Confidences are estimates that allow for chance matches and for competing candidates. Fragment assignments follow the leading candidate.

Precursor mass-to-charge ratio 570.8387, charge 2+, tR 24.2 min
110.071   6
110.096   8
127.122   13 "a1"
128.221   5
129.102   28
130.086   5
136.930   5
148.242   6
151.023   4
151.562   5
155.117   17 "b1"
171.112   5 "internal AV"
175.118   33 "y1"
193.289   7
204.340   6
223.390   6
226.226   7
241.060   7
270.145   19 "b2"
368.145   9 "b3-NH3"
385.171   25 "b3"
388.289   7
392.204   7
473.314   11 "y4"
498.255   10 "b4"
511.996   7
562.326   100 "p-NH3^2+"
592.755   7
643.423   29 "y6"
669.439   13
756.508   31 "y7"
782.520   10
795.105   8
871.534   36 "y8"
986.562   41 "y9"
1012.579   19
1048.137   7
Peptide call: (+26)-KDDIAVAVKR (0.85)
Modifications: an acetaldehyde adduct on the N-terminus
Precursor error: -3.0 ppm
Share of listed intensity explained: 67%
Protein: Band 7 protein (Fjoh_1007, A5FL74)
Taxon: Flavobacterium johnsoniae
Observed mass: 1139.663 Da
Order taken from the database: A5-V6, A7-K9

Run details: Species sampled: Flavobacterium johnsoniae UW101. Enzyme used for proteolysis: trypsin. Instrument = Orbitrap Fusion Lumos.